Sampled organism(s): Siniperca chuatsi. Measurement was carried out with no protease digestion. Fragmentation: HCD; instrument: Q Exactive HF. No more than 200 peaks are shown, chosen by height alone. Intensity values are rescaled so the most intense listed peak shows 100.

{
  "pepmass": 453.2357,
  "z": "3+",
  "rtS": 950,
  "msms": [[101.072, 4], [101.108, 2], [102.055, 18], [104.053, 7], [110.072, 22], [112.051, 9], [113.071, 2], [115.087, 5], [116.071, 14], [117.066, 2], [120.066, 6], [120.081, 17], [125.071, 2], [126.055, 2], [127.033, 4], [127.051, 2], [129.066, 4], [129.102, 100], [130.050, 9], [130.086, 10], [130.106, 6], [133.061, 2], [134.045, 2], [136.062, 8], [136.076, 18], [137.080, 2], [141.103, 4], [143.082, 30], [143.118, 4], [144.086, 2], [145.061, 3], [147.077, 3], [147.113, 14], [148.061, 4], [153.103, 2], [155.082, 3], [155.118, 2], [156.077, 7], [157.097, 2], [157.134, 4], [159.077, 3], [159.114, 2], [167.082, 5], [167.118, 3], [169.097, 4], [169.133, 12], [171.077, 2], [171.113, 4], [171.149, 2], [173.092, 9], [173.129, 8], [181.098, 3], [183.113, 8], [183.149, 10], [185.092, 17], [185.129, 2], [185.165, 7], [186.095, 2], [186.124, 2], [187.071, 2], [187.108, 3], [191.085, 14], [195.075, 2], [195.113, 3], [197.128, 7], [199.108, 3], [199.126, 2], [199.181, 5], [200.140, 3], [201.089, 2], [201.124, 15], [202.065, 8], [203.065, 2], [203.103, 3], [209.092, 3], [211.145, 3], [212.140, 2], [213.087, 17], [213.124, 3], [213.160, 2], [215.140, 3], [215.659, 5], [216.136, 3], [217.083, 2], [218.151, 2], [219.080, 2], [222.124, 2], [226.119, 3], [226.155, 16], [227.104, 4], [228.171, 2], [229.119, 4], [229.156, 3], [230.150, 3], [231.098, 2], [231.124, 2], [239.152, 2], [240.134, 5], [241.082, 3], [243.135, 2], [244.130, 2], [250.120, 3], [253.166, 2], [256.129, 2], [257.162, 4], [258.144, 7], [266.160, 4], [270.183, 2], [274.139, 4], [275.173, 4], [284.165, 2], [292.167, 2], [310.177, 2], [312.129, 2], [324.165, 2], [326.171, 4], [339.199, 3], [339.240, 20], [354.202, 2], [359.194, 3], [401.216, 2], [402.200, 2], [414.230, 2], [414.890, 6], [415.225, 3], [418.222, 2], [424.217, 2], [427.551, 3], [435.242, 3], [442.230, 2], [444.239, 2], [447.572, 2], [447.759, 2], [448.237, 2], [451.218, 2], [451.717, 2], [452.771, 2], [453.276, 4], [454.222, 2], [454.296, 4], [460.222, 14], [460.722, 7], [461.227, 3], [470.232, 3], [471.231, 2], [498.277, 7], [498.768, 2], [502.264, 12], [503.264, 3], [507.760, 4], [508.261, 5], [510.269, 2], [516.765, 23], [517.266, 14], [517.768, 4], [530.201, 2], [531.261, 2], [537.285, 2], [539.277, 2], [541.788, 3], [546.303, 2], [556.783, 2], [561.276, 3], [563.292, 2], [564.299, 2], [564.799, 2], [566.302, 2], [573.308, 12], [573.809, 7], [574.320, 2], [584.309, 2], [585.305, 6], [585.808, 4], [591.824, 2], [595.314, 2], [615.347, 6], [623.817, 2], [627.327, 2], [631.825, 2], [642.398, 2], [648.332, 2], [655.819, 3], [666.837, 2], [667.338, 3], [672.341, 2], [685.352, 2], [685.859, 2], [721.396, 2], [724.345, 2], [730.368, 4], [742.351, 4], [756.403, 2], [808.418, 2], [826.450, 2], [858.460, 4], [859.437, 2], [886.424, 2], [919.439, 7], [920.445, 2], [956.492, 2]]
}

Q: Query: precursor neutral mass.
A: In daltons, 1356.685, from (m/z − 1.00728) × 3.

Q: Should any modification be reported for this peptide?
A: Modifications to report: none.

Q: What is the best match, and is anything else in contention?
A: DPIISDRHGGYK
Estimated probability: 99%

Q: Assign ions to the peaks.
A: 101.108 = imm(K); 110.072 = imm(H); 129.102 = y(1)-H2O; 130.086 = y(1)-NH3; 130.106 = y(1)-H2O isotope; 136.076 = imm(Y); 137.080 = imm(Y) isotope; 147.077 = y(2)-NH3++; 147.113 = y(1); 185.092 = a(2); 186.095 = a(2) isotope; 195.075 = b(2)-H2O; 213.087 = b(2); 292.167 = y(2)-H2O; 310.177 = y(2); 326.171 = b(3); 359.194 = y(6)++; 414.890 = y(11)+++; 415.225 = y(11)+++ isotope; 424.217 = y(4); 451.218 = y(8)-H2O++; 451.717 = y(8)-H2O++ isotope; 460.222 = y(8)++; 460.722 = y(8)++ isotope; 461.227 = y(8)++ 2nd isotope; 507.760 = y(9)-H2O++; 508.261 = y(9)-H2O++ isotope; 516.765 = y(9)++; 517.266 = y(9)++ isotope; 517.768 = y(9)++ 2nd isotope; 561.276 = y(5); 564.799 = y(10)-NH3++; 573.308 = y(10)++; 573.809 = y(10)++ isotope; 919.439 = y(8); 920.445 = y(8) isotope